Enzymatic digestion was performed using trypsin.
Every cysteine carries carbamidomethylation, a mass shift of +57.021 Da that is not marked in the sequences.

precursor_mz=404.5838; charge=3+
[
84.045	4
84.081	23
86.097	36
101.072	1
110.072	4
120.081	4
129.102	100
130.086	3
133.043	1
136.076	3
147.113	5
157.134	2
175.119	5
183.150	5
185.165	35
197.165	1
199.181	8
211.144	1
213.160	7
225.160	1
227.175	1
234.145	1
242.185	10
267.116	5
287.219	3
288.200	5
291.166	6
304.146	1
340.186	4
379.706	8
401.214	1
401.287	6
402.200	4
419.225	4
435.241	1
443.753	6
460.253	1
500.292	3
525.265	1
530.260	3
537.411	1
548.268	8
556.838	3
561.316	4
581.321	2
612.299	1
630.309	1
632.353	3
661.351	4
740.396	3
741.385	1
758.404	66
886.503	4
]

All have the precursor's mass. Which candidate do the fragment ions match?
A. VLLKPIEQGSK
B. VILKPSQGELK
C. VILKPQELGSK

A
Matches among the b and y ions: 13 for A, 9 for B and 11 for C.

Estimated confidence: 99%
What each peak is:
y1: 147.113
y2: 234.145
y3: 291.166
y4: 419.225
y5: 548.268
y6: 661.351
y7: 758.404
y7++: 379.706
y8: 886.503
y8++: 443.753
y9++: 500.292
y10++: 556.838
b2: 213.160
y1-H2O: 129.102
y1-NH3: 130.086
y4-H2O: 401.214
y4-NH3: 402.200
y5-H2O: 530.260
y7-H2O: 740.396
y7-NH3: 741.385
y8-NH3++: 435.241
a2: 185.165
internal PI-CO: 183.150
internal LL-CO: 199.181
internal PI: 211.144
internal LL: 227.175
internal LK: 242.185
internal PIE: 340.186
internal PIEQG: 525.265
internal PIEQGS: 612.299
imm. E-H2O: 84.045
imm. K-NH3: 84.081
imm. L/I: 86.097
imm. Q: 101.072